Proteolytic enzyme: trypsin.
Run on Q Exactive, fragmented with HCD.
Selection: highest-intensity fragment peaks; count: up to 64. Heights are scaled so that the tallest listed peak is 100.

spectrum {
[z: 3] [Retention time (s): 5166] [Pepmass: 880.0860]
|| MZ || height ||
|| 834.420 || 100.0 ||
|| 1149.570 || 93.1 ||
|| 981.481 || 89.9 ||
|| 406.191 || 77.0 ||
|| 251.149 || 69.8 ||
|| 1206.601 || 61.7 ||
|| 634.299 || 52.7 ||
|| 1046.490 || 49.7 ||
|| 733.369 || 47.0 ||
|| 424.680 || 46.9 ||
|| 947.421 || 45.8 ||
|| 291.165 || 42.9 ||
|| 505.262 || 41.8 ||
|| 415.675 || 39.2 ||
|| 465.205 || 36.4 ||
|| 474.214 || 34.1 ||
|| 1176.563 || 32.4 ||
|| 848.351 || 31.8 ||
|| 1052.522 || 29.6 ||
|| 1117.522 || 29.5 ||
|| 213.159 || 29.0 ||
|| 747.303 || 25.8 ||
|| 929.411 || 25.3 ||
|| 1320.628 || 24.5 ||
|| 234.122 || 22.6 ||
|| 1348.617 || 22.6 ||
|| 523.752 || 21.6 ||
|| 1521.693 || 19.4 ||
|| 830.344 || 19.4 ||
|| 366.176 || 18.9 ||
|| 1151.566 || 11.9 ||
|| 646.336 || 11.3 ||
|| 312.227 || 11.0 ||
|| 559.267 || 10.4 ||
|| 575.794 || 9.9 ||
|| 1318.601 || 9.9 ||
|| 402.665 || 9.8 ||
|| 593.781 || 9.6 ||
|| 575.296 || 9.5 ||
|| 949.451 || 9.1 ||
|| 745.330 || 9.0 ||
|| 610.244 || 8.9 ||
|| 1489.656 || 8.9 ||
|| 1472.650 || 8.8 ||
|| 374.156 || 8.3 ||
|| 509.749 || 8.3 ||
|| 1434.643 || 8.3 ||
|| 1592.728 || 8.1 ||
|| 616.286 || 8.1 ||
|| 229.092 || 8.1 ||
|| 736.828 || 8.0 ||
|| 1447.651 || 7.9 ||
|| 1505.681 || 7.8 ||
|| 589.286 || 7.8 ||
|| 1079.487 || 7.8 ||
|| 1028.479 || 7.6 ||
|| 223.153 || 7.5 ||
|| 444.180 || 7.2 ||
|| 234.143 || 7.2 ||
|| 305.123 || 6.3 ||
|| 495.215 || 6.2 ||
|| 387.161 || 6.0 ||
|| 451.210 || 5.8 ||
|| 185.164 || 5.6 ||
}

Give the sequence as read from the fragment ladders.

The precursor m/z of 880.0860 at charge 3+ translates to a neutral mass of 2637.236 Da.

From a start of water plus a proton (19.018), the y ions read from the C-terminal end:
y2 234.143: +215.125 = a gap (could be K + S, in either order)
y3 291.165: +57.022 = G
y4 406.191: +115.026 = D
y5 505.262: +99.071 = V
y6 634.299: +129.037 = E
y7 733.369: +99.070 = V
y8 834.420: +101.051 = T
y9 981.481: +147.061 = F
y10 1052.522: +71.041 = A
y11 1149.570: +97.048 = P
y12 1206.601: +57.031 = G
y13 1320.628: +114.027 = N
y15 1521.693: +201.065 = a gap (could be N + S, in either order)
y16 1592.728: +71.035 = A
From the last y ion up to MH+: 1045.52 = a gap (residues unknown)

b series, N-terminal end first, starting from the mass of a proton (1.007):
b2 251.149: +250.142 = a gap (could be H + L/I, in either order)
b3 366.176: +115.027 = D
b4 495.215: +129.039 = E
b5 610.244: +115.029 = D
b6 747.303: +137.059 = H
b7 848.351: +101.048 = T
b8 947.421: +99.070 = V
b9 1046.490: +99.069 = V
b10 1117.522: +71.032 = A
b12 1318.601: +201.079 = a gap (could be N + S, in either order)
b14 1489.656: +171.055 = a gap (could be G + N, in either order)

Putting the steps together: <gap 250.142>DEDHTVVA<gap 201.079>NGPAFTVEVDG<gap 215.125>. This is not a full sequence.

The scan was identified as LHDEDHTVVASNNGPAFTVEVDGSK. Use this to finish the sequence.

LH accounts for the 250.142 gap (calc. 250.143).
SN accounts for the 201.079 gap (calc. 201.075).
SK accounts for the 215.125 gap (calc. 215.127).
Whole peptide: calculated 2637.231 Da, measured 2637.236.

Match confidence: 99%
Peak identities:
| m/z | ion |
|---|---|
| 223.15 | a2 |
| 229.09 | int NN |
| 234.14 | y2 |
| 251.15 | b2 |
| 291.17 | y3 |
| 366.18 | b3 |
| 374.16 | b6²⁺ |
| 387.16 | int ASNN |
| 406.19 | y4 |
| 415.68 | b7-H2O²⁺ |
| 424.68 | b7²⁺ |
| 465.21 | b8-H2O²⁺ |
| 474.21 | b8²⁺ |
| 495.22 | b4 |
| 505.26 | y5 |
| 523.75 | b9²⁺ |
| 559.27 | b10²⁺ |
| 575.30 | y11²⁺ |
| 575.79 | y11²⁺+i |
| 593.78 | b11-H2O²⁺ |
| 610.24 | b5 |
| 616.29 | y6-H2O |
| 634.30 | y6 |
| 733.37 | y7 |
| 736.83 | b14-NH3²⁺ |
| 745.33 | b14²⁺ |
| 747.30 | b6 |
| 830.34 | b7-H2O |
| 834.42 | y8 |
| 848.35 | b7 |
| 929.41 | b8-H2O |
| 947.42 | b8 |
| 981.48 | y9 |
| 1028.48 | b9-H2O |
| 1046.49 | b9 |
| 1052.52 | y10 |
| 1117.52 | b10 |
| 1149.57 | y11 |
| 1206.60 | y12 |
| 1318.60 | b12 |
| 1320.63 | y13 |
| 1472.65 | b14-NH3 |
| 1489.66 | b14 |
| 1521.69 | y15 |
| 1592.73 | y16 |